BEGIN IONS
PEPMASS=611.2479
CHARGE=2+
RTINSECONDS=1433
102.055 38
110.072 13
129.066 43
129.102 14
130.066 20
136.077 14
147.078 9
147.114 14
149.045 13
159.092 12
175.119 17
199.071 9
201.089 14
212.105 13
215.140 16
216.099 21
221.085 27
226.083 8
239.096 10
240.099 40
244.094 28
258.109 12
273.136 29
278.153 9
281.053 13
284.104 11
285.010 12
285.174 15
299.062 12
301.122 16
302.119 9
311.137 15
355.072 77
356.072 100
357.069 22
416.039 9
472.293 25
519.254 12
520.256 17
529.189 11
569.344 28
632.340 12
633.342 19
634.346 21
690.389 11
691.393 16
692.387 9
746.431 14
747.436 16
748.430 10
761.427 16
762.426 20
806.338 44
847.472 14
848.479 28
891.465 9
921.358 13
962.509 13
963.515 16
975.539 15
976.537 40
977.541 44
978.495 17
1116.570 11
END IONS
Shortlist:
  NWDPNSDDMK (0.90)
Modifications: none; Precursor error: +3.6 ppm; Bonds covered: 4 of 9; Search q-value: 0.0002; Source protein: Holocytochrome-c1 synthase (CYT2, Q00873); Organism: Saccharomyces cerevisiae
Peak assignments: y1-H2O 129.102, y1 147.114, immonium W 159.092, a2 273.136, y2 278.153, b2-NH3 284.104, y7 806.338, y8 921.358

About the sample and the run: Sample from Saccharomyces cerevisiae. Recorded for this sample: material: mitochondria; genotype: fmp40 deletion; method: Orbitrap Exploris 480, DDA positive mode. Digested with trypsin. The experiment used HCD for fragmentation.